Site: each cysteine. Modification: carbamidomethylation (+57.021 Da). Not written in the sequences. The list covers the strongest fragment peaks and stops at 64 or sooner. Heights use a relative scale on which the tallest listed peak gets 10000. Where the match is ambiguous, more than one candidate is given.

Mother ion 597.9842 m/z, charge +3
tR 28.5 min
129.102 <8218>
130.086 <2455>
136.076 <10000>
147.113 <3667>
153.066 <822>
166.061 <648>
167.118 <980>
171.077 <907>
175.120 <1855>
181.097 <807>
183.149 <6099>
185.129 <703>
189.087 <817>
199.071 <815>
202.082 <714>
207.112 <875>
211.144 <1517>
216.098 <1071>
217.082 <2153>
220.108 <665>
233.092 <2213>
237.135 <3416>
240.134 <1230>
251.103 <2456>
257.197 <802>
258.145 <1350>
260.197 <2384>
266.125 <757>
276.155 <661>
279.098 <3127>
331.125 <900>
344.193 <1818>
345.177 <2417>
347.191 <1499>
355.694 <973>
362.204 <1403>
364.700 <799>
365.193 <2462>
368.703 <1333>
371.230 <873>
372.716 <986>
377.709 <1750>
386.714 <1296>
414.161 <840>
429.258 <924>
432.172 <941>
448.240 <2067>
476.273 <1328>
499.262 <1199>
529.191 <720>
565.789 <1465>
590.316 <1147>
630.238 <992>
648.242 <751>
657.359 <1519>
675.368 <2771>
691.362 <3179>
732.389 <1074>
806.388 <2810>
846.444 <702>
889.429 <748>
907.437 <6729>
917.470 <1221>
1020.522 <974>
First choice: KKESTTPITDTNSEIK (99%)
PTMs: none; Chemical formula: C75H130N20O30; Calculated mass: 1790.9262 Da; Matched intensity: 40%; Organism: Treponema denticola
Assigned peaks:
mz,ion
129.102,b2++
130.086,y1-NH3
147.113,y1
257.197,b2
260.197,y2
331.125,internal DTN
345.177,internal KES
371.230,y3-H2O
377.709,b7-H2O++
386.714,b7++
432.172,internal TDTN
476.273,y4
590.316,y5
657.359,b6-H2O
675.368,b6
691.362,y6
806.388,y7
889.429,y8-H2O
907.437,y8
1020.522,y9

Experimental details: The origin of the sample is Treponema denticola ATCC 35405. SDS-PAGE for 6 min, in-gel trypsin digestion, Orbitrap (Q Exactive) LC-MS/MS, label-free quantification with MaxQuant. The sample: strain: ATCC 35405. Digestion was done with trypsin. For these measurements the instrument was Q Exactive and fragmentation was done by HCD.